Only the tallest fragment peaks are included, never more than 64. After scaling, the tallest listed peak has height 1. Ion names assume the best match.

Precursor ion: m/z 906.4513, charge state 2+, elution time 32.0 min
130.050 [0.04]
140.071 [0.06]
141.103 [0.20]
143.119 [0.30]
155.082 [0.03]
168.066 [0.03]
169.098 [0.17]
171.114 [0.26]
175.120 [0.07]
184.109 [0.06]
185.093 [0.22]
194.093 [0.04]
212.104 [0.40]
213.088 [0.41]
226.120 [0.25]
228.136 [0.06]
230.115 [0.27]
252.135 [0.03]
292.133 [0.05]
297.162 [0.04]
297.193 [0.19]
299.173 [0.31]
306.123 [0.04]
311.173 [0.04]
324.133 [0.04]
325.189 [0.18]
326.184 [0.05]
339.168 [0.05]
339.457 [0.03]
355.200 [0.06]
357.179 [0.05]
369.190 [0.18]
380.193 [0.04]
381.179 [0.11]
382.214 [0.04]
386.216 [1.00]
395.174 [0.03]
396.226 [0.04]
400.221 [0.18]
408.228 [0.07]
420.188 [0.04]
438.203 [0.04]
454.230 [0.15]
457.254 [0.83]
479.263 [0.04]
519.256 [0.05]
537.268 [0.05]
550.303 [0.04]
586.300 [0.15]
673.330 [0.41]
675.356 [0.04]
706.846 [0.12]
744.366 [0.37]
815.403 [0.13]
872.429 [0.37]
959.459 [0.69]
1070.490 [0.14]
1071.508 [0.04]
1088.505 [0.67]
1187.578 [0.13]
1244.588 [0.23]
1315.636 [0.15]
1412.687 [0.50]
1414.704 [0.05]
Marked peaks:
175.120,y1
386.216,y4
457.254,y5
586.300,y6
673.330,y7
744.366,y8
815.403,y9
872.429,y10
959.459,y11
1088.505,y12
1187.578,y13
1244.588,y14
1315.636,y15
1412.687,y16
706.846,y16++
171.114,b2
299.173,b3
400.221,b4
369.190,y4-NH3
1070.490,y12-H2O
382.214,b4-H2O
479.263,b5-H2O
550.303,b6-H2O
143.119,a2
141.103,int. PA-CO
155.082,int. PG
169.098,int. PA
212.104,int. PGG
226.120,int. PAG
228.136,int. VQ
230.115,int. QT
325.189,int. PAGV
357.179,int. AGVE
454.230,int. PAGVE
Matches:
#1 AVQTPAGVESGAASEAPGGR (very high)
Mods: none | Chemical formula: C74H122N24O29 | Calculated mass: 1810.8810 Da | Matched intensity: 81% | Backbone bonds with an ion: 16 of 19 | Protein's organism: Homo sapiens | Precursor neutral mass: 1810.888 Da | Residues whose order the peaks leave open: A1-V2, P17-G19

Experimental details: Species sampled: Homo sapiens. Fragmentation type: HCD.